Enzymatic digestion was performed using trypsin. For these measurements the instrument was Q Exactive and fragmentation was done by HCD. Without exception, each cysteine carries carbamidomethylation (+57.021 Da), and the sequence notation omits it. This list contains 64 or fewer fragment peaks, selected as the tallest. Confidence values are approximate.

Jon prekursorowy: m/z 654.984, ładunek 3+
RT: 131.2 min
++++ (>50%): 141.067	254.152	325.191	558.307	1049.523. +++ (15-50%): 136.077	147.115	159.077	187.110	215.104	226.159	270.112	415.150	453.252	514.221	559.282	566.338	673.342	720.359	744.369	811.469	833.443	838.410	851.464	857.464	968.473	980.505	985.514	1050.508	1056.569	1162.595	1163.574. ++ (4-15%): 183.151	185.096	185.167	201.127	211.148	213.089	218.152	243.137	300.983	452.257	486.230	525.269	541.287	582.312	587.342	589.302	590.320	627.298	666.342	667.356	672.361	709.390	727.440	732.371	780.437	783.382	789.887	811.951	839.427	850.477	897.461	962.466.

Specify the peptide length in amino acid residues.
Number of residues: 18.

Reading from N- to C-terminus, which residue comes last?
The residue is lysine (K).

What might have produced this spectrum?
{"GTEPDSDVLSEIMHSFAK": "99%"}

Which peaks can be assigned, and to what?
{"y1 +K": 147.115, "y2 +A": 218.152, "y4 +SF": 452.257, "y6 +MH": 720.359, "y7 +I": 833.443, "y9 +SE": 1049.523, "y9++": 525.269, "y10 +L": 1162.595, "y13++ +SDV": 732.371, "y14++ +D": 789.887, "y15++ +P": 838.410, "b2 +GT": 159.077, "y2-NH3": 201.127, "b2-H2O": 141.067, "b3-H2O": 270.112, "internal-PDSD": 415.150, "internal-PDSDV": 514.221}

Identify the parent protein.
Importin-5 (IPO5, O00410), residues 758 to 775.

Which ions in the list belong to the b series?
b2.

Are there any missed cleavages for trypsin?
Count: 0.

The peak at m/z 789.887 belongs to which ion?
The annotation at m/z 789.887 is y14++, which stands for the last 14 residues (DSDVLSEIMHSFAK), charge 2+.